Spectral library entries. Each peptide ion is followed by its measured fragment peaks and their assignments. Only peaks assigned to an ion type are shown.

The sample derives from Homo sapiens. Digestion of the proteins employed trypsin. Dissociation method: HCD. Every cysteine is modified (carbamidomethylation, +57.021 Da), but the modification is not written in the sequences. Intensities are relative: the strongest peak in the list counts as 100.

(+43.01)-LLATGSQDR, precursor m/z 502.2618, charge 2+
157.097  43 b1, 157.133  5 internal-LA-CO, 175.118  25 y1
185.128  4 internal-LA, 242.185  4 a2, 270.180  41 b2
341.218  9 b3, 358.669  9 y7-H2O²⁺, 415.211  5 y8-H2O²⁺
505.234  10 y4, 562.257  52 y5, 645.290  5 y6-H2O
646.275  4 y6-NH3, 663.303  88 y6, 716.330  23 y7-H2O
734.341  100 y7, 847.424  37 y8
Conf.: 0.99